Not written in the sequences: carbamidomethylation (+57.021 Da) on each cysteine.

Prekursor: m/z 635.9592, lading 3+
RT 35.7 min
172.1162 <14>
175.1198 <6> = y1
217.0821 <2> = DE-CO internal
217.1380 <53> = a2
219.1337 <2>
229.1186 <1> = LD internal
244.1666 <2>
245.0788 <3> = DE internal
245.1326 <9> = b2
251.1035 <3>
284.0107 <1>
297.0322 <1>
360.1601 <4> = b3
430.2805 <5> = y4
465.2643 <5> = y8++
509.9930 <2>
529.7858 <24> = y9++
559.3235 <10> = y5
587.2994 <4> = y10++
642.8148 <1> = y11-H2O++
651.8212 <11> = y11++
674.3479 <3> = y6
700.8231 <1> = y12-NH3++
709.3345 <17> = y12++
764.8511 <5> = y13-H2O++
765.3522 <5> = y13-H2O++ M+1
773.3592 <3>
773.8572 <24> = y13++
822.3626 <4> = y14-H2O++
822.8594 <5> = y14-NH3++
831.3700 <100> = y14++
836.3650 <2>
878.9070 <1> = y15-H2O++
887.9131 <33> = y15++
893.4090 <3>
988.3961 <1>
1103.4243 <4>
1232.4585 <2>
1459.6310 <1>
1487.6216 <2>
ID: MLDEDEDERVDEAALR
Conf.: firm
Modified residues: none; Calculated mass: 1904.8422 Da; Explained intensity: 89%; Cleavages seen: 12 of 15; Protein match: Ubiquitin-associated domain-containing protein 1 (UBAC1, Q9BSL1); Organism: Homo sapiens; Neutral mass: 1904.856 Da

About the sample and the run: Organism(s): Homo sapiens. Peptides were fragmented with HCD.